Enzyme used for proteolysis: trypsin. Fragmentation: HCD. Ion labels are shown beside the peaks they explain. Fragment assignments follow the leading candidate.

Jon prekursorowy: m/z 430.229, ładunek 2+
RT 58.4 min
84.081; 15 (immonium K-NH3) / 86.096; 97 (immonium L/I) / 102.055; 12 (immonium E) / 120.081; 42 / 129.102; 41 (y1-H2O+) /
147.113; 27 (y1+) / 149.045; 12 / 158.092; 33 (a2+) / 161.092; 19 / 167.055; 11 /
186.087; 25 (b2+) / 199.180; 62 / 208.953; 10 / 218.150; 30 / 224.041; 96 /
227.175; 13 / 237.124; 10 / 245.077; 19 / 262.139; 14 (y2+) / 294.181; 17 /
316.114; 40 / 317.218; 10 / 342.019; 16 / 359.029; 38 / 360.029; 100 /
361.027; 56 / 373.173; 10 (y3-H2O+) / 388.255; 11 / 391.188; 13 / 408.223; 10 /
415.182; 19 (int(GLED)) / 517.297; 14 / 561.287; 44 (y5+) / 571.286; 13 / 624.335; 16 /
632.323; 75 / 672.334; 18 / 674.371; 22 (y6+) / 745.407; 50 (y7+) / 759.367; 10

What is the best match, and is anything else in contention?
NAIGLEDK
P(correct): 99%
Apparently also in the isolation window: TSTYNFK [z=2] - 294.181 (y2+), 408.223 (y3+), 571.286 (y4+), 672.334 (y5+), 759.367 (y6+)